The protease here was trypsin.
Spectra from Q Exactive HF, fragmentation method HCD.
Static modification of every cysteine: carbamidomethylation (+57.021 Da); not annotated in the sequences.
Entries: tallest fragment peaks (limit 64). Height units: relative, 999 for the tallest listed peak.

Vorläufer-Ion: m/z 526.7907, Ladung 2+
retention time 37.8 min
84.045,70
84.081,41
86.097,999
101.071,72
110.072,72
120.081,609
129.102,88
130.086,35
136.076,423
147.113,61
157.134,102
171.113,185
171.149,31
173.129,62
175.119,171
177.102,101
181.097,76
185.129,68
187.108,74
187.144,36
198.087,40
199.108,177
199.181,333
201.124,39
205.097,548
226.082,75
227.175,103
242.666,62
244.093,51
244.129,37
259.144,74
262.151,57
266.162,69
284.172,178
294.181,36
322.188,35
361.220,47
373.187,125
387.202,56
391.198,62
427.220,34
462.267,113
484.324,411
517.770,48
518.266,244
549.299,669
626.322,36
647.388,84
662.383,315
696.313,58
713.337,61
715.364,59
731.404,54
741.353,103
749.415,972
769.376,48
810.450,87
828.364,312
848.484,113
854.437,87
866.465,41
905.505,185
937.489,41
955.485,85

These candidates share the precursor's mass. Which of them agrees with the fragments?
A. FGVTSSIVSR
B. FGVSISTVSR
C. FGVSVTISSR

B - FGVSISTVSR. A count of matched b and y ions gives 7 for A, 11 for B and 9 for C.

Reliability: firm
Fragment matches: 86.097 immonium L/I | 120.081 immonium F | 173.129 internal SI-CO | 175.119 y1 | 177.102 a2 | 187.108 internal VS | 201.124 internal SI | 205.097 b2 | 244.129 internal GVS | 262.151 y2 | 361.220 y3 | 373.187 b4-H2O | 391.198 b4 | 462.267 y4 | 549.299 y5 | 662.383 y6 | 731.404 y7-H2O | 749.415 y7 | 848.484 y8 | 905.505 y9